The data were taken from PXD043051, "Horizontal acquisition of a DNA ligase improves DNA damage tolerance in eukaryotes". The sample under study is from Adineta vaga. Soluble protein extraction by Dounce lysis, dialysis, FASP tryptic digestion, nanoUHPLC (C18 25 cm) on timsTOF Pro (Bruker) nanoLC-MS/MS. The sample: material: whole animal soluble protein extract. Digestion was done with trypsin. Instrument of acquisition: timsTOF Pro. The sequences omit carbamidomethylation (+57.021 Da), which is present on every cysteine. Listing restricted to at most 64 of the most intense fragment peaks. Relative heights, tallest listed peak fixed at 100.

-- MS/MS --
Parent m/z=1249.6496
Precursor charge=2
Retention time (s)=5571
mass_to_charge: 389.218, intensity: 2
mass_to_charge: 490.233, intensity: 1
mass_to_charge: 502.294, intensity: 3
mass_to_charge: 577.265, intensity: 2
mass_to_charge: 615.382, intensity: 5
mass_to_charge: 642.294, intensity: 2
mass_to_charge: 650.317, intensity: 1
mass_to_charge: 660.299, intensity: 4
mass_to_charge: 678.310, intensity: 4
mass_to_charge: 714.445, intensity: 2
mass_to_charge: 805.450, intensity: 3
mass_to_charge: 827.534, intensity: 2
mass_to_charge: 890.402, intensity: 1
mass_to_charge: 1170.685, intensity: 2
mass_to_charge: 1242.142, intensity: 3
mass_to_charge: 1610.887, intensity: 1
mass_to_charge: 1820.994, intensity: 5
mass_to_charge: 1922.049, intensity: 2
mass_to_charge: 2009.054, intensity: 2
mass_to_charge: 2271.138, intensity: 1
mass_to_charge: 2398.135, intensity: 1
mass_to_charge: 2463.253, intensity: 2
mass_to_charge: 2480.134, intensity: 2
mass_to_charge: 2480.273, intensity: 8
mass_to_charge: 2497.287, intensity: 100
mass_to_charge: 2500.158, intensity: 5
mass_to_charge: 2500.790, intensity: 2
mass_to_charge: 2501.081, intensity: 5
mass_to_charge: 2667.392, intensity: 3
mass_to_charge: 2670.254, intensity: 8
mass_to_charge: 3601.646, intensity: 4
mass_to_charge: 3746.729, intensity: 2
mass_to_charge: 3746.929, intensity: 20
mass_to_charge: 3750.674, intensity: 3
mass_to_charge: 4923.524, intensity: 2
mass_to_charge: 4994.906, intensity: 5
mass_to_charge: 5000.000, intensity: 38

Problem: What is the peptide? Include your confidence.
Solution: QVDFSTPNPNDINQTIVLIVDR
Confidence: 99%
Competing matches: none

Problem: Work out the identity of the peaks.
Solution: 389.22 y3 | 502.29 y4 | 615.38 y5 | 714.45 y6 | 827.53 y7 | 1170.69 y10 | 805.45 y14(2+) | 1820.99 y16 | 1922.05 y17 | 2009.05 y18 | 2271.14 y20 | 490.23 b4 | 577.27 b5 | 678.31 b6 | 660.30 b6-H2O | 650.32 a6

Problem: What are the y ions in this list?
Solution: y3, y4, y5, y6, y7, y10, y14, y16, y17, y18 and y20.

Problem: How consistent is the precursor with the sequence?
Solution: The deviation from the calculated m/z of 1249.6479 is +1.4 ppm.